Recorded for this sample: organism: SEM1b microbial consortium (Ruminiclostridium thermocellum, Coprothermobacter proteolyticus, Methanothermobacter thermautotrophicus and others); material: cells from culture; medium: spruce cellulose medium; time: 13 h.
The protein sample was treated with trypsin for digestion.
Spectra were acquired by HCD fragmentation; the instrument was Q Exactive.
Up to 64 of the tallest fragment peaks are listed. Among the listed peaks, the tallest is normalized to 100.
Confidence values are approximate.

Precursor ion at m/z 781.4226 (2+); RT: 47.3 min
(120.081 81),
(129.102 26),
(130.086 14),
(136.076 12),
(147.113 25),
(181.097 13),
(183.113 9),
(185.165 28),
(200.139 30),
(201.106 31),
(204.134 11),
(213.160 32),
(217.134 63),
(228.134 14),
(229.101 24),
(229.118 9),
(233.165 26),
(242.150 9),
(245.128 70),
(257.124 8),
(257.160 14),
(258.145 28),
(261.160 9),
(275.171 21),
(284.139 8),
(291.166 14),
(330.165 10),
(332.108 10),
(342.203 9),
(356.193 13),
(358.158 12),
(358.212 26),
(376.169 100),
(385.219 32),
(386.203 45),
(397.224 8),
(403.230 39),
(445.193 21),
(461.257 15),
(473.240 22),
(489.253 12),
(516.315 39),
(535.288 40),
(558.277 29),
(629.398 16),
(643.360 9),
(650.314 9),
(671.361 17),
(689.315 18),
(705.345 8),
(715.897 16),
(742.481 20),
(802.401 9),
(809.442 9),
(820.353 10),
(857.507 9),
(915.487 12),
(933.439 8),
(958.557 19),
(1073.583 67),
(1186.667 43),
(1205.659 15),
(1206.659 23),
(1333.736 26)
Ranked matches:
#1 MPFIDTDLLIQQK - 99%
Modifications: none | Molecular formula: C71H116N16O21S | Theoretical neutral mass: 1560.8222 Da | Bonds covered: 12 of 12 | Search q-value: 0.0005 | Organism: Acetivibrio thermocellus | Neutral mass: 1560.831 Da | Stretches of unproven order: none
Interpreted peaks:
(120.081 81) <F immonium>,
(129.102 26) <y(1)-H2O>,
(130.086 14) <y(1)-NH3>,
(136.076 12) <unassigned>,
(147.113 25) <y(1)>,
(181.097 13) <unassigned>,
(183.113 9) <unassigned>,
(185.165 28) <unassigned>,
(200.139 30) <unassigned>,
(201.106 31) <a(2)>,
(204.134 11) <unassigned>,
(213.160 32) <unassigned>,
(217.134 63) <internal PF-CO>,
(228.134 14) <unassigned>,
(229.101 24) <b(2)>,
(229.118 9) <internal ID>,
(233.165 26) <internal FI-CO>,
(242.150 9) <internal IQ>,
(245.128 70) <internal PF>,
(257.124 8) <internal QQ>,
(257.160 14) <y(2)-H2O>,
(258.145 28) <y(2)-NH3>,
(261.160 9) <internal FI>,
(275.171 21) <y(2)>,
(284.139 8) <unassigned>,
(291.166 14) <unassigned>,
(330.165 10) <internal IDT>,
(332.108 10) <internal DTD>,
(342.203 9) <internal DLL>,
(356.193 13) <unassigned>,
(358.158 12) <b(3)-H2O>,
(358.212 26) <internal PFI>,
(376.169 100) <b(3)>,
(385.219 32) <y(3)-H2O>,
(386.203 45) <y(3)-NH3>,
(397.224 8) <unassigned>,
(403.230 39) <y(3)>,
(445.193 21) <internal IDTD>,
(461.257 15) <a(4)>,
(473.240 22) <internal PFID>,
(489.253 12) <b(4)>,
(516.315 39) <y(4)>,
(535.288 40) <unassigned>,
(558.277 29) <unassigned>,
(629.398 16) <y(5)>,
(643.360 9) <unassigned>,
(650.314 9) <unassigned>,
(671.361 17) <unassigned>,
(689.315 18) <internal PFIDTD>,
(705.345 8) <unassigned>,
(715.897 16) <y(12)²⁺>,
(742.481 20) <y(6)>,
(802.401 9) <unassigned>,
(809.442 9) <unassigned>,
(820.353 10) <b(7)>,
(857.507 9) <y(7)>,
(915.487 12) <unassigned>,
(933.439 8) <b(8)>,
(958.557 19) <y(8)>,
(1073.583 67) <y(9)>,
(1186.667 43) <y(10)>,
(1205.659 15) <unassigned>,
(1206.659 23) <unassigned>,
(1333.736 26) <y(11)>